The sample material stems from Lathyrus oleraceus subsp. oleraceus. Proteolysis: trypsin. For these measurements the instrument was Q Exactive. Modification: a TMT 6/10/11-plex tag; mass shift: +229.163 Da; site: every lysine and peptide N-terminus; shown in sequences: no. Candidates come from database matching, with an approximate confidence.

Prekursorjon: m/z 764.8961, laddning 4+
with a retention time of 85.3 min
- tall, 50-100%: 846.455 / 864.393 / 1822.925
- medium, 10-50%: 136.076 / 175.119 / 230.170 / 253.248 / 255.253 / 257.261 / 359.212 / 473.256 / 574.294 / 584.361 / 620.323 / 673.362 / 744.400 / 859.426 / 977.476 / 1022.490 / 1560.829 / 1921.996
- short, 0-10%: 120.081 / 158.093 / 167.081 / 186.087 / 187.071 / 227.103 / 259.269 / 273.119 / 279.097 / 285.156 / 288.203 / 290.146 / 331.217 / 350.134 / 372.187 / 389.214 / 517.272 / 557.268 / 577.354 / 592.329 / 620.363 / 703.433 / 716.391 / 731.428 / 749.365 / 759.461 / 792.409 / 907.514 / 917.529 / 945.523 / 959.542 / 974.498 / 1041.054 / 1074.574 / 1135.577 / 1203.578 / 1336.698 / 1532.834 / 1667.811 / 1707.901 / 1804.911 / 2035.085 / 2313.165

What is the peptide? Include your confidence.
ENFEDLPEKFDVIYDAVGQVDR
Assignment confidence: firm, 99%

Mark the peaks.
120.081 is imm F; 136.076 is imm Y; 158.093 is y1-NH3; 175.119 is y1; 186.087 is internal GQ; 187.071 is internal DA; 227.103 is internal PE; 230.170 is whole tag; 273.119 is y2-NH3; 279.097 is internal YD; 285.156 is internal VGQ; 290.146 is y2; 331.217 is a1; 350.134 is internal YDA; 359.212 is b1; 372.187 is y3-NH3; 389.214 is y3; 473.256 is b2; 517.272 is y4; 557.268 is y5-NH3; 574.294 is y5; 584.361 is internal PEK; 592.329 is a3; 620.323 is b3; 620.363 is internal KFD; 673.362 is y6; 731.428 is internal PEKF; 744.400 is y7; 749.365 is b4; 846.455 is internal PEKFD; 859.426 is y8; 864.393 is b5; 945.523 is internal PEKFDV; 977.476 is b6; 1022.490 is y9; 1135.577 is y10; 1203.578 is b8; 1532.834 is a9; 1560.829 is b9; 1707.901 is b10; 1804.911 is b11-H2O; 1822.925 is b11; 1921.996 is b12; 2035.085 is b13; 2313.165 is b15

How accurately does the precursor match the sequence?
The expected m/z is 764.8959, making the error +0.3 ppm.

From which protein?
Enoyl reductase (ER) domain-containing protein (KIW84_012628, A0A9D5BI80, Pisum sativum), residues 224 to 245.

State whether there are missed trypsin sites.
The chain stayed uncut after K9, which makes 1.